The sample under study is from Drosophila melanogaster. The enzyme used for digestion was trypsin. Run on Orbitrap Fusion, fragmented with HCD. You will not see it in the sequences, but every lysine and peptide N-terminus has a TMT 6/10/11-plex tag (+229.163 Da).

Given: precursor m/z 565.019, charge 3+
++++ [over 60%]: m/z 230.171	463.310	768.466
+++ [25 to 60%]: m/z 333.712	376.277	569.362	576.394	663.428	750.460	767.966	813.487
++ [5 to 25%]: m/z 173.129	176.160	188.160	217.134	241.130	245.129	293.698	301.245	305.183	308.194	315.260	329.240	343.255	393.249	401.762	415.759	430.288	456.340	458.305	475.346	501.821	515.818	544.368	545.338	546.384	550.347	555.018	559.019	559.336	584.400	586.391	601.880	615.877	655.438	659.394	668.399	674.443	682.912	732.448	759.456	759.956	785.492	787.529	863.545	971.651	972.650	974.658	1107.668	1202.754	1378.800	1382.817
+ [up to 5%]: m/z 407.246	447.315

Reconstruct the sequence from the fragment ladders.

Charge 3+ and m/z 565.019 put the neutral mass of the precursor at 1692.035 Da.

y series read C-terminus first; origin at water plus a proton (19.018):
y1 376.277: +357.259 = K(+229.16)
y2 463.310: +87.033 = S
y3 576.394: +113.084 = L/I
y4 663.428: +87.034 = S
y5 750.460: +87.032 = S
y6 863.545: +113.085 = L/I
y8 1107.668: +244.123 = a gap that could be F + P, or L/I + M
Interval from the last y ion to the full peptide (MH+): 585.37 = a gap of unknown composition

The b series is read from the N-terminus and starts from a proton (1.007):
b1 329.240: +328.233 = V with the terminal +229.16
b2 430.288: +101.048 = T
b3 586.391: +156.103 = R

Together the steps give VTR{244.123}LSSLSK, with each open stretch written as its mass. L stands for leucine or isoleucine, which have the same mass.

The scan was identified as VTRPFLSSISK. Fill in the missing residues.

244.123 Da is PF, whose residues add up to 244.121.
Whole peptide: calculated 1692.034 Da, measured 1692.035.

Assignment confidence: almost certain
Identified fragments: 230.171: intact tag, 463.310: y2, 569.362: b3-NH3, 750.460: y5, 376.277: y1, 333.712: b4-NH3++, 663.428: y4, 813.487: b5-NH3, 576.394: y3, 329.240: b1, 293.698: b3++, 732.448: y5-H2O, 217.134: int. PF-CO, 559.019: parent-H2O+++, 559.336: b8++, 301.245: a1, 245.129: int. PF, 1107.668: y8, 682.912: y10++, 863.545: y6, 430.288: b2, 515.818: b7++, 659.394: b10++, 615.877: b9++, 415.759: b5++, 586.391: b3, 407.246: b5-NH3++